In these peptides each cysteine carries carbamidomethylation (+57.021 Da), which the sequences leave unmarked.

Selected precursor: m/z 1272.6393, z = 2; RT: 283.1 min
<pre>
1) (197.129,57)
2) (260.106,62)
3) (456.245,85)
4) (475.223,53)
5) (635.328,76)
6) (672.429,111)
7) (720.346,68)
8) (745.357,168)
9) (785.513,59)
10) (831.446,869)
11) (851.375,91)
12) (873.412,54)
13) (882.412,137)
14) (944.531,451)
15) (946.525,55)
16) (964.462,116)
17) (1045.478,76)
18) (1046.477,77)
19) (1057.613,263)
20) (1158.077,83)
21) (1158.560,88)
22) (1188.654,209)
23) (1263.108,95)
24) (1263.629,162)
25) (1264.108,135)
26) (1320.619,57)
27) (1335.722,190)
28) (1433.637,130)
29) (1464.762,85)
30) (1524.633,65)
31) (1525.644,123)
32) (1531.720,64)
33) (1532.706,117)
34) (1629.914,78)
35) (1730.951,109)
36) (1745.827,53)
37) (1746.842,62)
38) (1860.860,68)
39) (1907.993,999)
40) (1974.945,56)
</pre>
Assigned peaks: 635.33 y6, 831.45 y8, 944.53 y9, 1057.61 y10, 1188.65 y11, 1335.72 y12, 1464.76 y13, 1907.99 y17, 1263.63 parent-H2O^2, 197.13 internal PV, 260.11 internal MQ
Sequences that fit:
- (ac)-SHAGNKLAMQEFMILPVGAANFR [very likely, 90%]
Mods: acetylation on the N-terminus
Theoretical neutral mass: 2543.2777 Da
Matched intensity: 57%
Bonds covered: 8 of 22
Protein: Alpha-enolase (ENO1, P06733)
Protein positions: 157-179
Species: Homo sapiens

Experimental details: The sample is from Homo sapiens. Experimental condition: material: cell lysate tryptic digest; method: 1D RP UHPLC-MS/MS, 360 min gradient. Method used for fragmentation: HCD.